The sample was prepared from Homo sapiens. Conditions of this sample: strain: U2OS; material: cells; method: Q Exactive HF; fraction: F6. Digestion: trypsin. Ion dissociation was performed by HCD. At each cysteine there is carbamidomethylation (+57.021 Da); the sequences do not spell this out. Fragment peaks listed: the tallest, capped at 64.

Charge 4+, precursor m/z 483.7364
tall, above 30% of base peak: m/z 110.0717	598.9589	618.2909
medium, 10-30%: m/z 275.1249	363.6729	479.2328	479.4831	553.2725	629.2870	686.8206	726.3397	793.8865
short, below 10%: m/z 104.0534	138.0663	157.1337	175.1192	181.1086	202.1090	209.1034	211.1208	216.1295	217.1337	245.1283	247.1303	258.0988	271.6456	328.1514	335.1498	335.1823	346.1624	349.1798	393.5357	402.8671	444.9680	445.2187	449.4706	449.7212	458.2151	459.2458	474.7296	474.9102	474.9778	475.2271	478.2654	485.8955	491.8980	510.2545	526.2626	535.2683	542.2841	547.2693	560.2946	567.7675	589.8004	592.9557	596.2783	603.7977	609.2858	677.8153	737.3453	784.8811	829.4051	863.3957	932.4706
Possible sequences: {"HHALTHTDRHPFFCR": "high, 99%"}
Mods: only the fixed ones; Molecular formula: C85H122N30O21S; Calculated mass: 1930.9122 Da; Intensity explained: 85%; Bonds covered: 13 of 14; Measured neutral mass: 1930.916 Da
Ion assignments: 175.12 y1 | 335.15 y2 | 629.29 y4 | 726.34 y5 | 363.67 y5^2+ | 863.40 y6 | 510.25 y7^2+ | 567.77 y8^2+ | 618.29 y9^2+ | 686.82 y10^2+ | 458.22 y10^3+ | 737.35 y11^2+ | 491.90 y11^3+ | 793.89 y12^2+ | 829.41 y13^2+ | 553.27 y13^3+ | 598.96 y14^3+ | 449.47 y14^4+ | 275.12 b2 | 138.07 b2^2+ | 346.16 b3 | 459.25 b4 | 560.29 b5 | 349.18 b6^2+ | 535.27 b9^2+ | 603.80 b10^2+ | 402.87 b10^3+ | 609.29 y9-H2O^2+ | 677.82 y10-H2O^2+ | 784.88 y12-H2O^2+ | 328.15 b3-H2O | 542.28 b5-H2O | 271.65 b5-H2O^2+ | 526.26 b9-H2O^2+ | 247.13 a2 | 479.23 precursor-H2O^4+ | 479.48 precursor-NH3^4+ | 181.11 int HA-CO | 209.10 int HA | 217.13 int PF-CO | 245.13 int PF | 110.07 Imm-H | 449.72 y14^4+ isotope